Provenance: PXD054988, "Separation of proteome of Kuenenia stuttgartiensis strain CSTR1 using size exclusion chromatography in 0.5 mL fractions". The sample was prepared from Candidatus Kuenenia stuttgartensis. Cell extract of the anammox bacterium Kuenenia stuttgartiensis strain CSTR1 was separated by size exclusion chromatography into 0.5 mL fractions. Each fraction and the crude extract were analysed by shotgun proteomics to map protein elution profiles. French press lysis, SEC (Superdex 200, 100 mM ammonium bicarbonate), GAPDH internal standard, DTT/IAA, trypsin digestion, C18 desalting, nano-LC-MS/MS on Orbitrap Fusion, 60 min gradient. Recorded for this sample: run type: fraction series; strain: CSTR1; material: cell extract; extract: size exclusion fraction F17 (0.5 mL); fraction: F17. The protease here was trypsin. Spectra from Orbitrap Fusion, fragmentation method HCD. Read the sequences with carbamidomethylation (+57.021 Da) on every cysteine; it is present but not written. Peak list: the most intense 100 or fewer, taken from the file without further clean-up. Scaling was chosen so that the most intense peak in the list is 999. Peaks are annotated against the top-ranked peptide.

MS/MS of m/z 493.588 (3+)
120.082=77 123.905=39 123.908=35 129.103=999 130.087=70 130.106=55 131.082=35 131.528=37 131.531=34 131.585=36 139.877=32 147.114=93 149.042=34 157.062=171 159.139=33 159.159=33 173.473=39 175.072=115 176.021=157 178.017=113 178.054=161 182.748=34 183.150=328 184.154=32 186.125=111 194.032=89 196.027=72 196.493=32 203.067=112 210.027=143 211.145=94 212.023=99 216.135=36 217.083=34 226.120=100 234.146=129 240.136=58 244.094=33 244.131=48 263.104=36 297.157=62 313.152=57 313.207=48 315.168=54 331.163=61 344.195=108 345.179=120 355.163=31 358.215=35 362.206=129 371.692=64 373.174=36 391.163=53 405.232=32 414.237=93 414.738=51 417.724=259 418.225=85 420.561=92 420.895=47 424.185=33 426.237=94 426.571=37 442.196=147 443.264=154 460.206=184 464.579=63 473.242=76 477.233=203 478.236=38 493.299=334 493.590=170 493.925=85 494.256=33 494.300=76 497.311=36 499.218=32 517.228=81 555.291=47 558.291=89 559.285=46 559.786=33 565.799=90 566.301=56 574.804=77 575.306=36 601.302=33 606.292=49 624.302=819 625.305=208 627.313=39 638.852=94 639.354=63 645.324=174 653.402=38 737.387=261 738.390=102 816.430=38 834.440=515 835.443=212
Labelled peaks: 120.082 (imm(F)); 129.103 (y1-18); 130.087 (y1-17); 130.106 (y1-18+i); 147.114 (y1); 175.072 (a2); 183.150 (internal PI-28); 184.154 (internal PI-28+i); 186.125 (internal GK); 203.067 (b2); 211.145 (internal PI); 216.135 (y2-18); 234.146 (y2); 244.094 (internal DQ); 244.131 (internal DK); 263.104 (internal FD); 297.157 (internal KEG-18); 313.152 (b3-18); 315.168 (internal KEG); 331.163 (b3); 344.195 (y3-18); 345.179 (y3-17); 355.163 (internal DKE-18); 358.215 (internal PIF); 362.206 (y3); 371.692 (b7^2); 373.174 (internal DKE); 391.163 (internal FDQ); 417.724 (y7^2); 418.225 (y7^2+i); 426.237 (y11^3); 426.571 (y11^3+i); 442.196 (b4-18); 443.264 (internal KEGK); 460.206 (b4); 464.579 (y12^3); 473.242 (internal PIFD); 477.233 (y4); 478.236 (y4+i); 493.590 (precursor^3); 493.925 (precursor^3+i); 494.256 (precursor^3+2i); 499.218 (b5-18); 517.228 (b5); 559.285 (b10^2); 559.786 (b10^2+i); 565.799 (y10-18^2); 566.301 (y10-18^2+i); 574.804 (y10^2); 575.306 (y10^2+i); 601.302 (internal PIFDQ); 606.292 (y5-18); 624.302 (y5); 625.305 (y5+i); 627.313 (b6-18); 638.852 (y11^2); 639.354 (y11^2+i); 645.324 (b6); 737.387 (y6); 738.390 (y6+i); 816.430 (y7-18); 834.440 (y7); 835.443 (y7+i)
Match: SDKEGKPIFDQSK
How sure: high, 99%
Competing matches: none found
Mods: none
Share of listed intensity explained: 75%
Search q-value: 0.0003
Protein match: Dissimilatory sulfite reductase (Desulfoviridin), alpha and beta subunits (asrC, Q1Q5M8)
Location: 190-202
Stretches of unproven order: none